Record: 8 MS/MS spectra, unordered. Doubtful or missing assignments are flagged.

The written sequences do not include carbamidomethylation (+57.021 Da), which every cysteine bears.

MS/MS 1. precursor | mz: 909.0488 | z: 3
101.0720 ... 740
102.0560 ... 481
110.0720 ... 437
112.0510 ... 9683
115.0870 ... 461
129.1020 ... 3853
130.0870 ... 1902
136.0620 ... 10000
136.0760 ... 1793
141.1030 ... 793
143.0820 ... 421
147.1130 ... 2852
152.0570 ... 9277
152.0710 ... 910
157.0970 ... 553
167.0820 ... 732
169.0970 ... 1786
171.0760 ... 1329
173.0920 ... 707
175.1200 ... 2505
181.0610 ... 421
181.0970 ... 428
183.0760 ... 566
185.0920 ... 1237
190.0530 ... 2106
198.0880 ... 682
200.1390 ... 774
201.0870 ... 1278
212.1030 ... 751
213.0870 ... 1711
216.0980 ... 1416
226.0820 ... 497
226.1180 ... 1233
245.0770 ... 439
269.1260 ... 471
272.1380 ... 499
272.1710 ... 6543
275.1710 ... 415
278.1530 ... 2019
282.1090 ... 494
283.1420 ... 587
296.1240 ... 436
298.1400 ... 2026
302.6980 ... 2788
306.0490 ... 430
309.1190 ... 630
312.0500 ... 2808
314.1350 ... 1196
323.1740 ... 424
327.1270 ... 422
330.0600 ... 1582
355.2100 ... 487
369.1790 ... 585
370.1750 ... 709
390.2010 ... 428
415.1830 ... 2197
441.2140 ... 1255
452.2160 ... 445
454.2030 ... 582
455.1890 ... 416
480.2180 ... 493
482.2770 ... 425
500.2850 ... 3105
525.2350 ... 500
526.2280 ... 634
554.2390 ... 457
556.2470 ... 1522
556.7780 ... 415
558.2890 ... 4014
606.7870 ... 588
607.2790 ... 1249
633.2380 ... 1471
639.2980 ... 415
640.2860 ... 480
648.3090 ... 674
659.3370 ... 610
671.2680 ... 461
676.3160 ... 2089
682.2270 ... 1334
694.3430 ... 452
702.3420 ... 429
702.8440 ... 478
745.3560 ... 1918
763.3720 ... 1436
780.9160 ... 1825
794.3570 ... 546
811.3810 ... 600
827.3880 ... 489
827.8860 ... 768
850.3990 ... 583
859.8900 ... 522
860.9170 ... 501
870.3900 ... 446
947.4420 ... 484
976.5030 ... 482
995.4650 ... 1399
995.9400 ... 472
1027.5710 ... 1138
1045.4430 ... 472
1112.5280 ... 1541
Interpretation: DELSPTPAAT(ph)PAEAT(ph)PNGNATPANEK as its M+1 isotope
Confidence in the match: toss-up, 40%
Other candidates: DELSPTPAAT(ph)PAEAT(ph)PN(deam)GNATPANEK (long shot, 10%); DELS(ph)PTPAAT(ph)PAEATPNGNATPANEK as its M+1 isotope (long shot, 10%); DELS(ph)PT(ph)PAATPAEATPNGNATPANEK as its M+1 isotope (long shot, 5%)
Measured neutral mass: 2724.125 Da (M+1 peak)
Assignments for the first candidate: y1 at 147.1130 | y3 at 390.2010 | y5 at 558.2890 | y6 at 659.3370 | y11 at 1112.5280 | y11^2 at 556.7780 | b2 at 245.0770 | b8 at 811.3810 | y1-H2O at 129.1020 | y1-NH3 at 130.0870 | y8-NH3 at 827.3880 | E immonium at 102.0560

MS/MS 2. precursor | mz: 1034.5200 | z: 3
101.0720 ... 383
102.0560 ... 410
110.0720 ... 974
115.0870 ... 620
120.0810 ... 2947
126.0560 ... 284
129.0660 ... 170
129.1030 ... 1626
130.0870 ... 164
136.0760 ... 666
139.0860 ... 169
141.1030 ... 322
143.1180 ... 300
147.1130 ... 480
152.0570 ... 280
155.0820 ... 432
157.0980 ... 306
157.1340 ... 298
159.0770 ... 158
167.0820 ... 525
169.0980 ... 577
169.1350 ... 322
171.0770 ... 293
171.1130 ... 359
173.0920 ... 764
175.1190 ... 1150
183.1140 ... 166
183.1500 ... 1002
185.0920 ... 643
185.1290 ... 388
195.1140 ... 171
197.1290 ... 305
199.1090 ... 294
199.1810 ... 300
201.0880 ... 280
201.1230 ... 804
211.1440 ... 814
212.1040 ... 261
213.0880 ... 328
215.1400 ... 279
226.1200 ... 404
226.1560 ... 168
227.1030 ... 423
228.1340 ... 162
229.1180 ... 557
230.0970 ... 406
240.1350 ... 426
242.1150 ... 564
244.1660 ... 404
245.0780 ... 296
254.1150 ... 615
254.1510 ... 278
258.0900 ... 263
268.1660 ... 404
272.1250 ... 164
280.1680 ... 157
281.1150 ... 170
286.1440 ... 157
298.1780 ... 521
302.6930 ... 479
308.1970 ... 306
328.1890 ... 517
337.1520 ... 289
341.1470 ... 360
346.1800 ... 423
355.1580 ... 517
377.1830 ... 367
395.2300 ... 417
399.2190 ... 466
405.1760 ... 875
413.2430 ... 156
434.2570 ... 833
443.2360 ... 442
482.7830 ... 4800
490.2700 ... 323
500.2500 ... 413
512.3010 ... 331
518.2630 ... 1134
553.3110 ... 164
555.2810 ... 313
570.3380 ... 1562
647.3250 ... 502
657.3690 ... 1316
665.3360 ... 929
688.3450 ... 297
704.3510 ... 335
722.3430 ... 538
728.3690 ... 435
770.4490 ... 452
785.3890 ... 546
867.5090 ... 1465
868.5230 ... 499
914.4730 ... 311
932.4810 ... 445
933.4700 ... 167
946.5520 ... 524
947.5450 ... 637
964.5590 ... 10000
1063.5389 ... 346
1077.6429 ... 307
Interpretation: TAS(ph)YLFGPLM(ox)GTLDPSSTSIPPLSPGLQR as its M+2 isotope
Confidence in the match: long shot, 30%
Other candidates: TASYLFGPLM(ox)GTLDPSS(ph)TSIPPLSPGLQR as its M+2 isotope (long shot, 15%); TASYLFGPLM(ox)GTLDPSST(ph)SIPPLSPGLQR as its M+2 isotope (long shot, 10%); TASYLFGPLM(ox)GTLDPSSTS(ph)IPPLSPGLQR as its M+2 isotope (long shot, 10%)
The doubt is over which residue is modified.
Measured neutral mass: 3100.538 Da (M+2 peak)
Assignments for the first candidate: y1 at 175.1190 | y5 at 570.3380 | y6 at 657.3690 | y7 at 770.4490 | y8 at 867.5090 | y8^2 at 434.2570 | y9 at 964.5590 | y9^2 at 482.7830 | y10 at 1077.6429 | b2 at 173.0920 | y5-NH3 at 553.3110 | y9-H2O at 946.5520 | b2-H2O at 155.0820 | b3-H3PO4 at 242.1150 | b4-H3PO4 at 405.1760 | b5-H3PO4 at 518.2630 | b6-H3PO4 at 665.3360 | b9-H3PO4 at 932.4810 | internal GL-CO at 143.1180 | internal PS-CO at 157.0980 | internal GT at 159.0770 | internal PS-H2O at 167.0820 | internal GL at 171.1130 | internal SI-H2O at 183.1140 | internal PL-CO at 183.1500 | internal PS at 185.0920 | internal PP at 195.1140 | internal TL-H2O at 197.1290 | internal SI at 201.1230 | internal PL at 211.1440 | internal DP at 213.0880 | internal TL at 215.1400 | internal LD at 229.1180 | internal PSS-H2O at 254.1150 | internal GPL at 268.1660 | internal PSS at 272.1250 | internal SIP-H2O at 280.1680 | internal SIP at 298.1780 | internal IPP at 308.1970 | internal SIPP at 395.2300 | Q immonium at 101.0720 | F immonium at 120.0810 | Y immonium at 136.0760

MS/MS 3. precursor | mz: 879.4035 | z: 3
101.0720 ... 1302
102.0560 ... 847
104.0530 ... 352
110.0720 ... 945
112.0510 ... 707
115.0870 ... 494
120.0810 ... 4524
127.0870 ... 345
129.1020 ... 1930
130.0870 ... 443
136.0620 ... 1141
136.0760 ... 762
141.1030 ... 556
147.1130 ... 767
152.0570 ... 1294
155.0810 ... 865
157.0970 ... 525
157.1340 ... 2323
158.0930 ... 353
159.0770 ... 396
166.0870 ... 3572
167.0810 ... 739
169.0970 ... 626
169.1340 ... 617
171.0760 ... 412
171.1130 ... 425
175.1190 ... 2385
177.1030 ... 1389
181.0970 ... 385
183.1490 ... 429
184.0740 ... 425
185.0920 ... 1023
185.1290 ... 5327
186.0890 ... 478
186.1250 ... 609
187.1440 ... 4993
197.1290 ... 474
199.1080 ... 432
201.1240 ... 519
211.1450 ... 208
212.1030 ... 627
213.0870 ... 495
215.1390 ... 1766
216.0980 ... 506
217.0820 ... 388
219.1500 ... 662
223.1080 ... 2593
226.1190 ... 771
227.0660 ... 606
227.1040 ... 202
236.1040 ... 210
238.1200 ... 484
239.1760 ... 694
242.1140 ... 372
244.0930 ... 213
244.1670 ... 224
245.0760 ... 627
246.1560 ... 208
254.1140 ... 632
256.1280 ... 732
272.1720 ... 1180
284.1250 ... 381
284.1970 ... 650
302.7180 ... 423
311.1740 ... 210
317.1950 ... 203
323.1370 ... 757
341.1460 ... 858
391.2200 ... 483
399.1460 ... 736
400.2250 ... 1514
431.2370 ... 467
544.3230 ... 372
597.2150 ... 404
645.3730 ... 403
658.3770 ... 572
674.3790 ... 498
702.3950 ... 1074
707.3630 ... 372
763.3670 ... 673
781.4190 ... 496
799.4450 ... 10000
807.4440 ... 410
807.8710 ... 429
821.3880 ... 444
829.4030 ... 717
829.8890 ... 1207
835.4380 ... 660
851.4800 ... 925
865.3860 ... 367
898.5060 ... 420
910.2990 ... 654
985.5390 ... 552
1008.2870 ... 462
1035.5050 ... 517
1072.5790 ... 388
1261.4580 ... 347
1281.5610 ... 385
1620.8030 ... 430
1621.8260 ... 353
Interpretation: TISDPQHTNSMS(ph)PSSSVPGTLNAAR as its M+1 isotope
Confidence in the match: likely, 65%
Other candidates: TISDPQHTNS(ph)MSPSSSVPGTLNAAR as its M+1 isotope (long shot, 25%)
The doubt is over which residue is modified.
Protein: mitogen-activated protein kinase kinase (os-5, V5IQK3)
Measured neutral mass: 2635.189 Da (M+1 peak)
Assignments for the first candidate: y1 at 175.1190 | y2 at 246.1560 | y3 at 317.1950 | y4 at 431.2370 | y5 at 544.3230 | y6 at 645.3730 | y7 at 702.3950 | y8 at 799.4450 | y8^2 at 400.2250 | y9 at 898.5060 | y10 at 985.5390 | y11 at 1072.5790 | b2 at 215.1390 | y1-NH3 at 158.0930 | y8-H2O^2 at 391.2200 | y17-H3PO4^2 at 829.4030 | b2-H2O at 197.1290 | b12-H3PO4 at 1281.5610 | a2 at 187.1440 | internal PGT-H2O at 238.1200 | internal PGT at 256.1280 | internal DPQ at 341.1460 | Q immonium at 101.0720 | M immonium at 104.0530 | H immonium at 110.0720

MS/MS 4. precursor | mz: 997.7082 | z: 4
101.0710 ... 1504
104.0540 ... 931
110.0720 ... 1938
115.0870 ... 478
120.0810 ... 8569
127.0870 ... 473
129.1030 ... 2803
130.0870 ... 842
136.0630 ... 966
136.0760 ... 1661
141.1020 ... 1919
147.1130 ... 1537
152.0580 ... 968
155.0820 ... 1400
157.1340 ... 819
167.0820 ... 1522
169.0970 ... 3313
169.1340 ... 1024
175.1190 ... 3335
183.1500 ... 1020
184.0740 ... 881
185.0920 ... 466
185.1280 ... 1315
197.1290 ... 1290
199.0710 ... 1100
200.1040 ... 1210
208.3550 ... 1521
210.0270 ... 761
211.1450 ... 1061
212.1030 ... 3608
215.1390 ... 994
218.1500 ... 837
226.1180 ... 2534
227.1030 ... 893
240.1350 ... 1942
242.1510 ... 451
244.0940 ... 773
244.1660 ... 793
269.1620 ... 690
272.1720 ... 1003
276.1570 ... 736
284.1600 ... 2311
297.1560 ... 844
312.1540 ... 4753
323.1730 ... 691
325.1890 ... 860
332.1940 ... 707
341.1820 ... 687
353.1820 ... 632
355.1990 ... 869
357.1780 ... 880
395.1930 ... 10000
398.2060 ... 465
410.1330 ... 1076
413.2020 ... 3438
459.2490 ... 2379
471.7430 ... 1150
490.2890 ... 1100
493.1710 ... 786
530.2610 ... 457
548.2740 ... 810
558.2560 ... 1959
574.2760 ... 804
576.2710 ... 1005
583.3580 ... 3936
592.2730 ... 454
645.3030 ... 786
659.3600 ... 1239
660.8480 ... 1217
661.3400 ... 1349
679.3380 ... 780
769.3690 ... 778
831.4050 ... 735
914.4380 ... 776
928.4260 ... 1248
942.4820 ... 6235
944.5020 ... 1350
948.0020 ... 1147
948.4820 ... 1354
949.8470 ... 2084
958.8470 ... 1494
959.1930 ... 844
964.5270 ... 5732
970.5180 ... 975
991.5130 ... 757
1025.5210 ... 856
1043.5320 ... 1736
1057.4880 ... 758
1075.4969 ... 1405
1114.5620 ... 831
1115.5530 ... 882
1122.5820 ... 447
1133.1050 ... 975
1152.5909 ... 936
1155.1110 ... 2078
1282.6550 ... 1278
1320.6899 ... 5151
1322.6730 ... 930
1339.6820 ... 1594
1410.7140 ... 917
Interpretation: TGLT(ph)PGGSGSMFPAPS(ph)PNSTLFAQLAGPAATPGTIDFHR as its M+1 isotope
Confidence in the match: toss-up, 40%
Other candidates: TGLT(ph)PGGSGSMFPAPSPNS(ph)TLFAQLAGPAATPGTIDFHR as its M+1 isotope (long shot, 10%); T(ph)GLTPGGSGSMFPAPS(ph)PNSTLFAQLAGPAATPGTIDFHR as its M+1 isotope (long shot, 10%); TGLT(ph)PGGSGSMFPAPSPNST(ph)LFAQLAGPAATPGTIDFHR as its M+1 isotope (long shot, 5%)
The doubt is over which residue is modified.
Measured neutral mass: 3986.804 Da (M+1 peak)
Assignments for the first candidate: y1 at 175.1190 | y3 at 459.2490 | y4 at 574.2760 | y8 at 942.4820 | y8^2 at 471.7430 | y9 at 1043.5320 | y10 at 1114.5620 | y12 at 1282.6550 | y13 at 1339.6820 | y14 at 1410.7140 | y9-H2O at 1025.5210 | y13-NH3 at 1322.6730 | y13-H2O^2 at 661.3400 | b4-H3PO4 at 355.1990 | b11-H3PO4 at 928.4260 | b12-H3PO4 at 1075.4969 | a3 at 244.1660 | internal PGG at 212.1030 | internal AGP at 226.1180 | internal PAA at 240.1350 | internal LAG at 242.1510 | internal AGPA at 297.1560 | internal PAAT at 341.1820 | internal TPGT at 357.1780 | Q immonium at 101.0710 | M immonium at 104.0540 | H immonium at 110.0720 | F immonium at 120.0810

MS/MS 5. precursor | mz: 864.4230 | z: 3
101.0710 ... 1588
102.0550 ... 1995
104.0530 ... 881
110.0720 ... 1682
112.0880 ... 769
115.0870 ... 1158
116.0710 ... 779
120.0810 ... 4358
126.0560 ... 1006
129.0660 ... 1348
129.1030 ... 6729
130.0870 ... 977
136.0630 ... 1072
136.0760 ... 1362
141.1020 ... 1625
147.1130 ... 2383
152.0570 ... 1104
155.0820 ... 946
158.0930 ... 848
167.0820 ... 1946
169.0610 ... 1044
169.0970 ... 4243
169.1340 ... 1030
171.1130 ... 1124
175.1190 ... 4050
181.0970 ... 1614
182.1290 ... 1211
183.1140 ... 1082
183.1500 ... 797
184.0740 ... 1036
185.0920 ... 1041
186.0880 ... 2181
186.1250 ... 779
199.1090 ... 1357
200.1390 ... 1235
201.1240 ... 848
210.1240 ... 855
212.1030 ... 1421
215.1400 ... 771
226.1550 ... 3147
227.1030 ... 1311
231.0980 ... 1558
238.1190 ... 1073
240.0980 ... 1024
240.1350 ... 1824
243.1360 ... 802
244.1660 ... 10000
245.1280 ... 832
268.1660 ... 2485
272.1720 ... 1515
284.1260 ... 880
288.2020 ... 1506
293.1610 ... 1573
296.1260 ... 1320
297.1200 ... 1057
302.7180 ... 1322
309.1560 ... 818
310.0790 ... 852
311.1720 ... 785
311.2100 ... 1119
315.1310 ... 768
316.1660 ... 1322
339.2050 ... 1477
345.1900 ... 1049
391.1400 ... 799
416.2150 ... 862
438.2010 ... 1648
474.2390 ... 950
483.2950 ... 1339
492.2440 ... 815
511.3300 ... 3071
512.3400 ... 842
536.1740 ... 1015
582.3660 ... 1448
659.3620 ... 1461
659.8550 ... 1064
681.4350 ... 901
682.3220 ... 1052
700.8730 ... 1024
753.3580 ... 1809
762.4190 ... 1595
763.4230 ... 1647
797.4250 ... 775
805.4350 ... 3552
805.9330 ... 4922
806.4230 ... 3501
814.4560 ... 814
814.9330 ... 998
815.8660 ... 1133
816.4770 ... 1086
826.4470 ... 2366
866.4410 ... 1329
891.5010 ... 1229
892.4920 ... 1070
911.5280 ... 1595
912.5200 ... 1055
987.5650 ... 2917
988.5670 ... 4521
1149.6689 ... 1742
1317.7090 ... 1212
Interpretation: AAS(ph)PEPFALEGQVDSVTEVAPAVPK as its M+2 isotope
Confidence in the match: near certain, 98%
Protein: Uncharacterized protein (NCU05458, Q1K8R0)
Measured neutral mass: 2590.247 Da (M+2 peak)
Assignments: y1 at 147.1130 | y2 at 244.1660 | y5 at 511.3300 | y6 at 582.3660 | y7 at 681.4350 | y9 at 911.5280 | b3 at 310.0790 | b5 at 536.1740 | y1-H2O at 129.1030 | y1-NH3 at 130.0870 | y2-H2O at 226.1550 | b3-H3PO4 at 212.1030 | b4-H3PO4 at 309.1560 | b5-H3PO4 at 438.2010 | b7-H3PO4 at 682.3220 | b8-H3PO4 at 753.3580 | b9-H3PO4 at 866.4410 | a2 at 115.0870 | internal APA at 240.1350 | internal VAP at 268.1660 | internal EGQ-H2O at 297.1200 | internal EGQ at 315.1310 | internal PFA at 316.1660 | internal VAPA at 339.2050 | Q immonium at 101.0710 | E immonium at 102.0550 | F immonium at 120.0810

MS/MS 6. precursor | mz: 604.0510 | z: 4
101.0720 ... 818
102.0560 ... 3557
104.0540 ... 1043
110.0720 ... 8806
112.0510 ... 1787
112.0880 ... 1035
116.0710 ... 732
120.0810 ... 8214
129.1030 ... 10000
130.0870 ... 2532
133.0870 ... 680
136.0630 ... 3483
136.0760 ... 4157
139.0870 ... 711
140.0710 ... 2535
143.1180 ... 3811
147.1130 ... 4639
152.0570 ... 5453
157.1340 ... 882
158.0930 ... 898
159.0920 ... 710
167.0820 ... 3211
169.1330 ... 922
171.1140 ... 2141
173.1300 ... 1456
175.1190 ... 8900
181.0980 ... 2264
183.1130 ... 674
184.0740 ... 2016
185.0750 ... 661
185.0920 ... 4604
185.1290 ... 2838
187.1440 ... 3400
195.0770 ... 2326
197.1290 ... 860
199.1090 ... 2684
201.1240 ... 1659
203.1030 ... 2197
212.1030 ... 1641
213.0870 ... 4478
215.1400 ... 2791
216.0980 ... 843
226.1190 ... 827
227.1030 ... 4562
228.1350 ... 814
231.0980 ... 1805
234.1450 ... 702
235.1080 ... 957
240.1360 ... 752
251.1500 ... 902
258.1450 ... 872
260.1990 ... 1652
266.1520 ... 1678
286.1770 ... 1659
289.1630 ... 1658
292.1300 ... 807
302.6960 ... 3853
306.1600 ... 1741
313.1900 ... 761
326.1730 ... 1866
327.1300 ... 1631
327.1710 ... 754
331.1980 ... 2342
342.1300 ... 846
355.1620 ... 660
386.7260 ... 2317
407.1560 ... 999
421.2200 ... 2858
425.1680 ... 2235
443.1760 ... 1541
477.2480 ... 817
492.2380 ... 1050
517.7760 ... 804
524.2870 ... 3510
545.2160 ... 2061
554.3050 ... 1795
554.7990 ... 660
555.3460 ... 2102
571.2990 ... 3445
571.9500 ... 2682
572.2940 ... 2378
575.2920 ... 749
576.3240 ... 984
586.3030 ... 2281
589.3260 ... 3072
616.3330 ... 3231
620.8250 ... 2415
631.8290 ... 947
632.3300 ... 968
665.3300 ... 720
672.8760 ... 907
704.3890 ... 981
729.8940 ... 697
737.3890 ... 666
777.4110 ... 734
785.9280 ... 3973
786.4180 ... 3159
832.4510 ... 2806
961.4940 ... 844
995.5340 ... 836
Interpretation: ETETLAVPEIHVEQRPAT(ph)PSK as its M+1 isotope
Confidence in the match: near certain, 99%
Protein: GTP binding protein (bud4, U9W4W6)
Measured neutral mass: 2412.175 Da (M+1 peak)
Assignments: y1 at 147.1130 | y2 at 234.1450 | y3 at 331.1980 | y5^2 at 292.1300 | b2 at 231.0980 | y1-H2O at 129.1030 | y1-NH3 at 130.0870 | y3-H2O at 313.1900 | y9-H3PO4 at 995.5340 | y11-H3PO4^2 at 616.3330 | y12-H3PO4^2 at 672.8760 | y13-H3PO4^2 at 737.3890 | y14-H3PO4^2 at 785.9280 | b2-H2O at 213.0870 | b3-H2O at 342.1300 | b4-H2O at 443.1760 | a1 at 102.0560 | a2 at 203.1030 | internal TLA at 286.1770 | internal VPE at 326.1730 | internal PEIH at 477.2480 | Q immonium at 101.0720 | H immonium at 110.0720 | R-NH3 immonium at 112.0880

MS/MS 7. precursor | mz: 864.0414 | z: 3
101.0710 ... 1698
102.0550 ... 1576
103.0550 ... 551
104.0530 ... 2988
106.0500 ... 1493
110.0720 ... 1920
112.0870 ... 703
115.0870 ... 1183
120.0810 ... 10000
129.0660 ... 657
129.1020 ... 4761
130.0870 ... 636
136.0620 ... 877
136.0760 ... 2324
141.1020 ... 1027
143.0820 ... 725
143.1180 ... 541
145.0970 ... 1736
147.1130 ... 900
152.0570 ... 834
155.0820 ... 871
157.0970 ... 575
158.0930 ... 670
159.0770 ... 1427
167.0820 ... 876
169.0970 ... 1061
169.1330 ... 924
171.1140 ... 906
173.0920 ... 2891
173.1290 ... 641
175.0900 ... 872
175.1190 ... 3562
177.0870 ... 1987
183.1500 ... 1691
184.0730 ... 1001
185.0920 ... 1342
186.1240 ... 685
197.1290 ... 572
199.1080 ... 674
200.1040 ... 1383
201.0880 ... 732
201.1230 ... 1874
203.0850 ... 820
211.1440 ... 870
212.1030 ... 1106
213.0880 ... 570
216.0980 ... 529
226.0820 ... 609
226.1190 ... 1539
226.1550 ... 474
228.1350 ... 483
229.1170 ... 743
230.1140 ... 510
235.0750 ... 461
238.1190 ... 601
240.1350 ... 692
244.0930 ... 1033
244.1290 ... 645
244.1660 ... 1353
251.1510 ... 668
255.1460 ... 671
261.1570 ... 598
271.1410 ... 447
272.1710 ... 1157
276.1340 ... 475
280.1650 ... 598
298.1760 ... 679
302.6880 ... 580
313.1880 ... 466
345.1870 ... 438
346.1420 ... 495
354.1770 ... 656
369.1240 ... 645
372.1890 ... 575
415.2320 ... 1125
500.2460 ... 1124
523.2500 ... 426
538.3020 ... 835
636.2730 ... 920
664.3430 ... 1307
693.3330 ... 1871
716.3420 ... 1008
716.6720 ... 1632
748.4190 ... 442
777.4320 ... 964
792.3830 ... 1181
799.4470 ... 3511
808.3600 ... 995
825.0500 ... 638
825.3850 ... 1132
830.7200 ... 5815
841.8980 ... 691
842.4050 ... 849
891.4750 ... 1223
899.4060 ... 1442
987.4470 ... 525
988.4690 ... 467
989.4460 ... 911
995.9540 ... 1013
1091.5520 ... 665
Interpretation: DLDRPPSRGS(ph)INYNDDWSSSAR as its M+2 isotope
Confidence in the match: long shot, 30%
Other candidates: DLDRPPS(ph)RGSINYNDDWSSSAR as its M+2 isotope (long shot, 30%)
The doubt is over which residue is modified.
Measured neutral mass: 2589.102 Da (M+2 peak)
Assignments for the first candidate: y1 at 175.1190 | y6 at 693.3330 | y7 at 808.3600 | b2 at 229.1170 | b4 at 500.2460 | y1-NH3 at 158.0930 | y18-H3PO4^2 at 995.9540 | b15-H3PO4^2 at 841.8980 | b16-H3PO4^2 at 899.4060 | a2 at 201.1230 | precursor-H3PO4^3 at 830.7200 | R-NH3 immonium at 112.0870 | Y immonium at 136.0760 | b15-H3PO4^2 iso1 at 842.4050

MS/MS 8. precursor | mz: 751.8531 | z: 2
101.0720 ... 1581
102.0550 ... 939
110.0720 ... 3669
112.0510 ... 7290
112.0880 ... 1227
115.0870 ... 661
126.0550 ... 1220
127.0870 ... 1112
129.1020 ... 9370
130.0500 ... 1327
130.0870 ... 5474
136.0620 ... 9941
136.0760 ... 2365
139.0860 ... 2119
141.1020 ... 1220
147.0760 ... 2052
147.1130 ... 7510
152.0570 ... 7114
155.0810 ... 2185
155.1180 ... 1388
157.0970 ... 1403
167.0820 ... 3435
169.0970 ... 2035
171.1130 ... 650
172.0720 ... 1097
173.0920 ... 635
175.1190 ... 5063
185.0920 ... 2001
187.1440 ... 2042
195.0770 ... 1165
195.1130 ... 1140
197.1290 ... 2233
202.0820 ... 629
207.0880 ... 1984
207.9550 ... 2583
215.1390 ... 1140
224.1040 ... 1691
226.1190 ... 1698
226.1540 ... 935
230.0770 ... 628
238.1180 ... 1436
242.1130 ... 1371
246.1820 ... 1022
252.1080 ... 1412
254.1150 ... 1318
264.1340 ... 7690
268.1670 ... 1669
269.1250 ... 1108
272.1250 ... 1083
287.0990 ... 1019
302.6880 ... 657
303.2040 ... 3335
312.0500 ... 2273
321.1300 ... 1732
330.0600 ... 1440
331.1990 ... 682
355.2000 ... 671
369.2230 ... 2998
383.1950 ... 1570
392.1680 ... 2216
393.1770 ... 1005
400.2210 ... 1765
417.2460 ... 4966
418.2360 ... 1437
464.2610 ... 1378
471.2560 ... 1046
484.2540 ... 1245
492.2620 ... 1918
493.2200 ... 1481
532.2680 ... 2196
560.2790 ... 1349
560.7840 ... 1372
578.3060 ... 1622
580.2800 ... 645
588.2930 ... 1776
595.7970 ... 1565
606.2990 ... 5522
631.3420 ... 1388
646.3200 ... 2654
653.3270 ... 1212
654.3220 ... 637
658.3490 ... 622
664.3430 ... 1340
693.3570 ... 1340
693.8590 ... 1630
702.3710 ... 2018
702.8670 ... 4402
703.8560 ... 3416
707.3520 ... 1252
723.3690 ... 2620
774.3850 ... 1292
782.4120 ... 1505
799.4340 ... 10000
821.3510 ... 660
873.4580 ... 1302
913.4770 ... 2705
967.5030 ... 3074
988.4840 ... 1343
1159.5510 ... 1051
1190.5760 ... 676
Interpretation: ITAS(ph)HNPAVDNGVK
Confidence in the match: near certain, 99%
Mass error: -0.6 ppm
Protein: Phosphoacetylglucosamine mutase (NCU07458, Q7SD48)
Measured neutral mass: 1501.692 Da
Assignments: y1 at 147.1130 | y2 at 246.1820 | y3 at 303.2040 | y4 at 417.2460 | y5 at 532.2680 | y6 at 631.3420 | y7 at 702.3710 | y8 at 799.4340 | y8^2 at 400.2210 | y9 at 913.4770 | b2 at 215.1390 | y1-H2O at 129.1020 | y1-NH3 at 130.0870 | y8-NH3 at 782.4120 | y11-H3PO4^2 at 560.2790 | y12-H3PO4^2 at 595.7970 | y13-H3PO4^2 at 646.3200 | b2-H2O at 197.1290 | b3-H2O at 268.1670 | b4-H3PO4 at 355.2000 | b5-H3PO4 at 492.2620 | b6-H3PO4 at 606.2990 | b7-H2O^2 at 392.1680 | b8-H3PO4 at 774.3850 | b9-H3PO4 at 873.4580 | b10-H3PO4 at 988.4840 | b12-H3PO4 at 1159.5510 | b12-H3PO4^2 at 580.2800 | a2 at 187.1440 | precursor-H3PO4^2 at 702.8670 | internal DNG at 287.0990 | internal PAVD at 383.1950 | H immonium at 110.0720 | y11-H3PO4^2 iso1 at 560.7840

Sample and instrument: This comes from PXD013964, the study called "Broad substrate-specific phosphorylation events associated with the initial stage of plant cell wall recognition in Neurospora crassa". Species of origin: Neurospora crassa. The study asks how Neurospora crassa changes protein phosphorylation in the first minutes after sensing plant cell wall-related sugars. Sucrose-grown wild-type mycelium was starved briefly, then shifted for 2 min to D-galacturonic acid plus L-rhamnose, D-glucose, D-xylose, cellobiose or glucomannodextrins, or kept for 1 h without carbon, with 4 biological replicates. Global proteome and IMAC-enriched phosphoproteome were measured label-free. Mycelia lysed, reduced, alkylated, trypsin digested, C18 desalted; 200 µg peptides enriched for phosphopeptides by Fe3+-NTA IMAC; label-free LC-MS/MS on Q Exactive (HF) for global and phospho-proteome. The protease used was trypsin.